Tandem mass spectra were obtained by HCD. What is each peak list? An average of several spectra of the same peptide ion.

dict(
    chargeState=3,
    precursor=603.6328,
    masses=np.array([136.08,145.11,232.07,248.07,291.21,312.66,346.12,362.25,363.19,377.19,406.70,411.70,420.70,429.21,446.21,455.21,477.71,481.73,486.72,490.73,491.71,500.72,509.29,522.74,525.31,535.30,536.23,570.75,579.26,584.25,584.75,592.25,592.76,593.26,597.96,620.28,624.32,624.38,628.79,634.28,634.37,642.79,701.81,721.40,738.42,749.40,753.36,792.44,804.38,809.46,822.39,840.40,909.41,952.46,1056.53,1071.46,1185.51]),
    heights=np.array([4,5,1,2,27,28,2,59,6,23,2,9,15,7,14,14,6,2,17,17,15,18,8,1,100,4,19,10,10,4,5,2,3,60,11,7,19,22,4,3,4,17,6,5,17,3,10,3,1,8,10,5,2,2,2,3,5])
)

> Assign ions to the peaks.
291.21 = y1 +K(itraq4), 362.25 = y2 +A, 525.31 = y3 +Y, 624.38 = y4 +V, 738.42 = y5 +N, 809.46 = y6 +A, 1056.53 = y8 +SC(cam), 509.29 = b3 +(itraq4)-VQH, 624.32 = b4 +D, 312.66 = b4^2+, 753.36 = b5 +E, 377.19 = b5^2+, 840.40 = b6 +S, 420.70 = b6^2+, 500.72 = b7^2+ +C(cam), 1071.46 = b8 +A, 536.23 = b8^2+, 1185.51 = b9 +N, 593.26 = b9^2+, 642.79 = b10^2+ +V, 721.40 = y5-NH3, 792.44 = y6-NH3, 952.46 = y7-NH3, 822.39 = b6-H2O, 411.70 = b6-H2O^2+, 491.71 = b7-H2O^2+, 584.25 = b9-H2O^2+, 584.75 = b9-NH3^2+, 634.28 = b10-NH3^2+, 597.96 = p-NH3^3+, 232.07 = int C(cam)A, 248.07 = int SC(cam), 346.12 = int C(cam)AN, 136.08 = immonium Y, 145.11 = intact tag

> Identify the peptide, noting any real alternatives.
(itraq4)-VQHDESC(cam)ANVYAK(itraq4) (prob. 99%)